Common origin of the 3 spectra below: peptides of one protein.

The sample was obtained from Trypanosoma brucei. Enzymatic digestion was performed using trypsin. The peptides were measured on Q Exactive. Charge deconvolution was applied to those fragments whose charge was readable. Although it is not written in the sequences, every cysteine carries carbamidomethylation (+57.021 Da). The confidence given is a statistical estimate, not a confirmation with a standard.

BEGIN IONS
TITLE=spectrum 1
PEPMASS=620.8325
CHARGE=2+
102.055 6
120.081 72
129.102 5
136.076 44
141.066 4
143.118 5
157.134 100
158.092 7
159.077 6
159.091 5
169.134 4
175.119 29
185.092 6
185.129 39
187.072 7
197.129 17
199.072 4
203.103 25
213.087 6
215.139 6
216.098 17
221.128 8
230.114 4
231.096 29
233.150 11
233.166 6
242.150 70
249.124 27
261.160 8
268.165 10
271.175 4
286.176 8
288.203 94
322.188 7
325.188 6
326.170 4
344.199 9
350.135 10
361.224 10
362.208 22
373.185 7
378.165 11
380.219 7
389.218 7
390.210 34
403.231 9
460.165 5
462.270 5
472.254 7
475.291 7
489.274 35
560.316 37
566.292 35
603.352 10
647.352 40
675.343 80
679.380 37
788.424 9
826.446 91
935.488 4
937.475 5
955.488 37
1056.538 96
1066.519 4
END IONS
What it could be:
1. AITEFLYDLR | 99%
Assigned peaks: imm. E at 102.06; imm. F at 120.08; imm. Y at 136.08; a2+ at 157.13; y1-NH3+ at 158.09; y1+ at 175.12; b2+ at 185.13; int IT-H2O at 197.13; int TE-CO at 203.10; int TE-H2O at 213.09; int IT at 215.14; int TE at 231.10; int FL-CO at 233.17; int FL at 261.16; b3-H2O+ at 268.17; y2-NH3+ at 271.18; b3+ at 286.18; y2+ at 288.20; int TEF at 378.17; y3+ at 403.23; y4+ at 566.29; y5+ at 679.38; y6+ at 826.45; y7-H2O+ at 937.48; y7+ at 955.49; y8+ at 1056.54

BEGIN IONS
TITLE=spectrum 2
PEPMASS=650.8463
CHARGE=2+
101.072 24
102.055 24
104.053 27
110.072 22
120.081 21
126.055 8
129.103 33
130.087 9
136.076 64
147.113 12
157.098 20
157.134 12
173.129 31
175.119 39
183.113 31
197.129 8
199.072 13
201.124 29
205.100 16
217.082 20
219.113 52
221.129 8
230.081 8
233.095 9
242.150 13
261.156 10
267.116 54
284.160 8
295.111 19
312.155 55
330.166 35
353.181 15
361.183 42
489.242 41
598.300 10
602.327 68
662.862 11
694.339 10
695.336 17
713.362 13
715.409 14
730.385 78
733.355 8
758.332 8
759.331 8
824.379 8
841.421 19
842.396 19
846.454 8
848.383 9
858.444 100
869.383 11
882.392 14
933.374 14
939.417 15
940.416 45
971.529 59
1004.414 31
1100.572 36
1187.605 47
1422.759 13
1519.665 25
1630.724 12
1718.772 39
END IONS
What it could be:
1. ISELQQLQGER | 99%
Assigned peaks: imm. Q at 101.07; imm. E at 102.06; a2+ at 173.13; y1+ at 175.12; b2-H2O+ at 183.11; int SE-H2O at 199.07; b2+ at 201.12; int SE at 217.08; int LQ at 242.15; b3-H2O+ at 312.16; b3+ at 330.17; y3+ at 361.18; y4+ at 489.24; y5+ at 602.33; y6-NH3+ at 713.36; y6+ at 730.39; y7-NH3+ at 841.42; y7+ at 858.44; y8+ at 971.53; y9+ at 1100.57; y10+ at 1187.61

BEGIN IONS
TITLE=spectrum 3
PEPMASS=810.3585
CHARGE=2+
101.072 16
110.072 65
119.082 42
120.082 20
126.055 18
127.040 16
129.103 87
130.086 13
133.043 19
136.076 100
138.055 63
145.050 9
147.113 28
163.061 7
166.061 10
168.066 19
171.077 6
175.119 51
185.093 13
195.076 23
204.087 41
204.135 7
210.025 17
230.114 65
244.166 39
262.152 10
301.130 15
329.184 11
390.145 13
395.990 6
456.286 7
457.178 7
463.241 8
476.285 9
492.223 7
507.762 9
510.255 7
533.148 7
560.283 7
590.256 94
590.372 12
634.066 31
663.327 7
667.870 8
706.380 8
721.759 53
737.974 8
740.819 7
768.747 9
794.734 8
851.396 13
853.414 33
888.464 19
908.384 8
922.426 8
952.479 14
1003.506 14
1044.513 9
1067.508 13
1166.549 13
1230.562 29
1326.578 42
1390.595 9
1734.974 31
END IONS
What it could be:
1. TQCYDVM(+15.99)TETLSR | 99%
Assigned peaks: imm. Q at 101.07; imm. C(cam) at 133.04; imm. Y at 136.08; y1+ at 175.12; b2+ at 230.11; y2+ at 262.15; b3+ at 390.15; y4+ at 476.29; y6+ at 706.38; y7+ at 853.41; y8+ at 952.48; y9-CH4SO+ at 1003.51; y9+ at 1067.51; y10+ at 1230.56; y11+ at 1390.60

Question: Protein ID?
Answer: Dynein heavy chain, putative (Tb03.27F10.490, Q57WX6).